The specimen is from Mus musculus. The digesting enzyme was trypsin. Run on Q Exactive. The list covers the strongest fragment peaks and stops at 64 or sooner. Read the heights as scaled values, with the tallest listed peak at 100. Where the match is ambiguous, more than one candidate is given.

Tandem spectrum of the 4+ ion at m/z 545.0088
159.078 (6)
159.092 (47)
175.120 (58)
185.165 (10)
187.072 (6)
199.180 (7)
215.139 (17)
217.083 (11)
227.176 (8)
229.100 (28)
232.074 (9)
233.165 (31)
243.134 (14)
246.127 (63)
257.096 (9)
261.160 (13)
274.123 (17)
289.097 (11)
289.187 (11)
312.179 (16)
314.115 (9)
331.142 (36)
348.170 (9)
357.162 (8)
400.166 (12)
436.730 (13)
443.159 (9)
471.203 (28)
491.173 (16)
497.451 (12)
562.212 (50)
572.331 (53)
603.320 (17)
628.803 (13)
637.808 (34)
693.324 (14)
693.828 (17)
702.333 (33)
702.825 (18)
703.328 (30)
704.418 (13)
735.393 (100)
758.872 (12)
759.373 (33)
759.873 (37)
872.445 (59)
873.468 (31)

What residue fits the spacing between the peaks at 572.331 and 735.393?
Gap: 163.062 | Match: tyrosine (Y) | Residue mass: 163.063

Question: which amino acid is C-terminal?
The residue is arginine (R).

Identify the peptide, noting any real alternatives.
C[Carbamidomethyl]LGC[Carbamidomethyl]AVIEDTWHYFLHR (prob. 0.99)

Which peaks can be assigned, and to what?
y1 (175.120), y2 (312.179), y4 (572.331), y5 (735.393), y6 (872.445), y6^2+ (436.730), y9^2+ (637.808), y10^2+ (702.333), y11^2+ (758.872), b2 (274.123), b3 (331.142), b4 (491.173), b5 (562.212), y9-H2O^2+ (628.803), y10-H2O^2+ (693.324), a2 (246.127), internal IE-CO (215.139), internal DT (217.083), internal C[Carbamidomethyl]A (232.074), internal FL-CO (233.165), internal IE (243.134), internal FL (261.160), internal GC[Carbamidomethyl]A (289.097), immonium W (159.092), y10-H2O^2+ isotope (693.828)

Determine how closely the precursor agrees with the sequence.
With a calculated m/z of 545.0068, the error comes to +3.6 ppm.

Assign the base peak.
The signal at m/z 735.393 corresponds to y5, namely the last 5 residues (YFLHR), charge 1+.